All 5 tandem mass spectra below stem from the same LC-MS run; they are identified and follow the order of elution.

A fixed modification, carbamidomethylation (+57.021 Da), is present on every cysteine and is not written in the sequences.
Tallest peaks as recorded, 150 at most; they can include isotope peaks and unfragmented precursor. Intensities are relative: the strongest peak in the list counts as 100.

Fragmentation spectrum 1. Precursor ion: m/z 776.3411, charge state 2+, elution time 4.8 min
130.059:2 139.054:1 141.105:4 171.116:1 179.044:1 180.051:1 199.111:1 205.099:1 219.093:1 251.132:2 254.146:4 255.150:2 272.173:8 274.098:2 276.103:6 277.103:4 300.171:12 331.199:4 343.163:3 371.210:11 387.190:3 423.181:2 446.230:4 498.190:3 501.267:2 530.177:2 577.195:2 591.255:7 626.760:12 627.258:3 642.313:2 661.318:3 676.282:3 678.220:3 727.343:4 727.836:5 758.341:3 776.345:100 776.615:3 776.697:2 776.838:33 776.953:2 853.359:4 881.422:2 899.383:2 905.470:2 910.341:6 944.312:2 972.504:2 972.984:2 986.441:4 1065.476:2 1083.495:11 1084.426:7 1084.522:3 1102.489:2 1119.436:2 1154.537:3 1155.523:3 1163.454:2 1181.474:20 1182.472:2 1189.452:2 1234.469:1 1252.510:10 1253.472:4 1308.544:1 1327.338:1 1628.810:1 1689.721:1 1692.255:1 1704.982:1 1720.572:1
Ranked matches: {"LWAPSSGPEES[Phospho]PSK": "85%"}
Peaks accounted for: 776.345: parent++, 1181.474: y11, 300.171: b2, 626.760: y12++, 371.210: b3, 1083.495: y11-H3PO4, 1252.510: y12, 272.173: a2, 1084.426: y10, 910.341: y8, 986.441: y10-H3PO4, 727.343: parent-H3PO4++, 331.199: y3, 1154.537: y12-H3PO4, 498.190: y4, 627.258: y12++ 13C, 343.163: internal APSS, 1182.472: y11 13C, 1163.454: y11-H2O, 642.313: b6

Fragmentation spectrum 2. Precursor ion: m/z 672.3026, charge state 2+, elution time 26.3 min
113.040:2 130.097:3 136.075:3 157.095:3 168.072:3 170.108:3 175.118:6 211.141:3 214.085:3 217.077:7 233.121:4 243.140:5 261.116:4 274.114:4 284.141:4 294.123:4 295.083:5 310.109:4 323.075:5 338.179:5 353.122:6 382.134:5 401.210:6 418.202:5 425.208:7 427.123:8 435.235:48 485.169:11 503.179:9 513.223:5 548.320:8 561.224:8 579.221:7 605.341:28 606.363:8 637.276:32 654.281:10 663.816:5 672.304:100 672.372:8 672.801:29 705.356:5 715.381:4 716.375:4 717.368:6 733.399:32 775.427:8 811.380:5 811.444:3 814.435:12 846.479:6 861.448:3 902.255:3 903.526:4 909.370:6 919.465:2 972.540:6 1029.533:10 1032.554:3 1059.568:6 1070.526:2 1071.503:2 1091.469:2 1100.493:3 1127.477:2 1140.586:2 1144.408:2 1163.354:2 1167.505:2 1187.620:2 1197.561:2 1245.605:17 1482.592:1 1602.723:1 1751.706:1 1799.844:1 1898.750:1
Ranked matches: {"SEGS[Phospho]GLQGLPYR": "99%"}
Peaks accounted for: 672.304: parent++, 435.235: y3, 733.399: y6, 672.801: parent++ 13C, 605.341: y5, 1029.533: y10-H3PO4, 548.320: y4, 217.077: b2, 846.479: y7, 175.118: y1, 909.370: b9, 338.179: y2, 418.202: y3-NH3, 513.223: b6-H3PO4, 716.375: y6-NH3, 136.075: immonium Y, 1071.503: b11-H3PO4

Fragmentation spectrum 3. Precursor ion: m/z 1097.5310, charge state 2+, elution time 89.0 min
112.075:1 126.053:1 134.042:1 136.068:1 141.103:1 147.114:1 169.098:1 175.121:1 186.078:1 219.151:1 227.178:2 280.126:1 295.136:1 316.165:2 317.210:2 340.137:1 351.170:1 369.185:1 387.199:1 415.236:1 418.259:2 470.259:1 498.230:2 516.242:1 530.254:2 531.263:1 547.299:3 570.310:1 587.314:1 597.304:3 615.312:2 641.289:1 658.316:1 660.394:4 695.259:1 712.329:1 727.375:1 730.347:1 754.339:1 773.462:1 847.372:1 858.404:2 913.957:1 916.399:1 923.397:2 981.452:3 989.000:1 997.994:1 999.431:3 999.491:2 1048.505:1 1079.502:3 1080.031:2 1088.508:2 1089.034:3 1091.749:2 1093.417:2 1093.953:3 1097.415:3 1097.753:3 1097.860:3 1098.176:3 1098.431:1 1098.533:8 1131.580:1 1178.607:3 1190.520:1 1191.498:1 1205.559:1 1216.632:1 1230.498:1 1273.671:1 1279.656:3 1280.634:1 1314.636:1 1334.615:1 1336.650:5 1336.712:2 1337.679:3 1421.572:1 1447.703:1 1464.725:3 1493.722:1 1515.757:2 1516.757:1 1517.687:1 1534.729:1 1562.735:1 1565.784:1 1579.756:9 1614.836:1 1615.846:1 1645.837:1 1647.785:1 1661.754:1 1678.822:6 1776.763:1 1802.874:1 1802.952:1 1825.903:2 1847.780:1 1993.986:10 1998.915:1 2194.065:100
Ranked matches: {"EAPAFVDQGTEM[Oxidation]EILETGIK": "99%"}
Peaks accounted for: 2194.065: parent, 1993.986: y18, 1579.756: y14, 1678.822: y15, 1336.650: y12, 660.394: y6, 1089.034: parent-NH3++, 1178.607: y10, 999.431: b10-NH3, 1464.725: y13, 1279.656: y11, 547.299: y5, 597.304: b6-H2O, 418.259: y4, 498.230: b5-H2O, 1088.508: parent-H2O++, 615.312: b6, 858.404: b8, 316.165: internal PAF, 1825.903: y16, 1515.757: y14-CH4SO, 351.170: b4-H2O, 516.242: b5, 1447.703: y13-NH3, 369.185: b4, 989.000: y18-NH3++, 415.236: internal PAFV, 730.347: b7, 658.316: internal PAFVDQ, 1421.572: b13, 1647.785: b15, 1562.735: y14-NH3, 280.126: b3-H2O, 712.329: b7-H2O, 147.114: y1, 1516.757: y14-CH4SO 13C

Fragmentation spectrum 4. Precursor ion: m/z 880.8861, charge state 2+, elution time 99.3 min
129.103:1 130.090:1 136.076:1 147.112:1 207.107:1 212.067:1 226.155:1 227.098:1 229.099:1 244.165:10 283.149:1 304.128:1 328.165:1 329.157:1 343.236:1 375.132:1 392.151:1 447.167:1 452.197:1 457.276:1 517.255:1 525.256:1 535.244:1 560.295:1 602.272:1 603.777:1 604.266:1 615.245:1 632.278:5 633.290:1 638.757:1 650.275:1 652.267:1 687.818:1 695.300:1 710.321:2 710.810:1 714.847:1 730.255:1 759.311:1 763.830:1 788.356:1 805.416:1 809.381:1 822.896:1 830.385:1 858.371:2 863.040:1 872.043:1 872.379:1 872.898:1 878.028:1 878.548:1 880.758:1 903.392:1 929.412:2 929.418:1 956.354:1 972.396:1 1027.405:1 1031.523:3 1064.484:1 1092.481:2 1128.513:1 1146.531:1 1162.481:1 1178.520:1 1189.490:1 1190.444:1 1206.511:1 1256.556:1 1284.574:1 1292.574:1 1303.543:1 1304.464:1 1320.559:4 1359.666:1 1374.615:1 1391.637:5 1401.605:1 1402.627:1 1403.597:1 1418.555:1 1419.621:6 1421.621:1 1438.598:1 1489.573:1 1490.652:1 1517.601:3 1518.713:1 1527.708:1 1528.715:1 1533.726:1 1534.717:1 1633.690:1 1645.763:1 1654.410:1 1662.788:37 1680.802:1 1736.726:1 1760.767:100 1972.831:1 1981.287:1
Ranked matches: {"YAS[Phospho]GRDPEAYNNVPK": "99%"}
Peaks accounted for: 1760.767: parent, 244.165: y2, 1419.621: b13-H3PO4, 632.278: b6-H3PO4, 1320.559: b12-H3PO4, 1517.601: b13, 1031.523: y9, 858.371: b8-H3PO4, 929.412: b9-H3PO4, 1092.481: b10-H3PO4, 710.321: b13-H3PO4++, 730.255: b6, 1359.666: y12, 226.155: y2-H2O, 1206.511: b11-H3PO4, 872.379: parent-NH3++, 714.847: y13-H3PO4++, 129.103: y1-H2O, 136.076: immonium Y, 805.416: y7, 343.236: y3, 763.830: y13++, 956.354: b8, 1146.531: y10, 147.112: y1, 759.311: b13++, 1190.444: b10, 304.128: b3-H3PO4, 517.255: b5-H3PO4, 329.157: internal GRD, 457.276: y4

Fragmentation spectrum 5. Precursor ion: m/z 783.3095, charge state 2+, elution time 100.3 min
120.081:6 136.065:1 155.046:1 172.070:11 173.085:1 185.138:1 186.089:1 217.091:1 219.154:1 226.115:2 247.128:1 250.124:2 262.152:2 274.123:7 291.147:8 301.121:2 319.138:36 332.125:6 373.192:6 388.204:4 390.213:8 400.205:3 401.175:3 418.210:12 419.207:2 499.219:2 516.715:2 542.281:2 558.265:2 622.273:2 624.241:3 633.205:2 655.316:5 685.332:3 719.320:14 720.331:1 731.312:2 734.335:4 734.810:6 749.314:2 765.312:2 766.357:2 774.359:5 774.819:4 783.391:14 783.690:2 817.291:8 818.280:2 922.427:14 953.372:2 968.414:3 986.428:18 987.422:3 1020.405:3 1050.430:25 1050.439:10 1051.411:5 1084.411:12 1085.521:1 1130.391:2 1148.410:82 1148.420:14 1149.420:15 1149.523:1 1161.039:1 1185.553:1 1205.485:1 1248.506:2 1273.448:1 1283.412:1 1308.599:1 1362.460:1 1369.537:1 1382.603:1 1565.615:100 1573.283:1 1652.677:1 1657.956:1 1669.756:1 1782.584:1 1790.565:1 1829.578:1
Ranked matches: {"GNFVPSM[Oxidation]PSM[Oxidation]GS[Phospho]SR": "85%", "GNFVPSM[Oxidation]PSM[Oxidation]GSS[Phospho]R": "10%", "GNFVPSM[Oxidation]PS[Phospho]M[Oxidation]GSSR": "5%"}
Too few site-determining ions to place the modification firmly.
Peaks accounted for (top candidate): 1565.615: parent, 1148.410: y10, 319.138: b3, 1050.430: y10-H3PO4, 1149.420: y10 13C, 719.320: y7-H3PO4, 1084.411: y10-CH4SO, 418.210: b4, 172.070: b2, 291.147: a3, 817.291: y7, 390.213: a4, 120.081: immonium F, 332.125: internal PSM[Oxidation], 734.335: parent-H3PO4++, 400.205: b4-H2O, 624.241: y11++, 401.175: b4-NH3, 685.332: b7-CH4SO, 749.314: b7, 262.152: y2, 633.205: y5, 622.273: y6-H3PO4, 731.312: b7-H2O, 953.372: y9-H3PO4, 1130.391: y10-H2O, 1149.523: y11-H3PO4, 155.046: b2-NH3

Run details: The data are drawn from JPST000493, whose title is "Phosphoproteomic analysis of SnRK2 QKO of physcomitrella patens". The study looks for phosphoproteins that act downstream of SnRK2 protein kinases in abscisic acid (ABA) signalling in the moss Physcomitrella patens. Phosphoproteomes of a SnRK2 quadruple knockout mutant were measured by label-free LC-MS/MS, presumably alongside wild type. Phosphopeptide analysis by LC-MS/MS on a TripleTOF 5600; identification with Mascot and label-free quantification with Skyline. Sample details: organism: Physcomitrella patens. The proteins were cleaved with trypsin. Data acquired on TripleTOF 5600.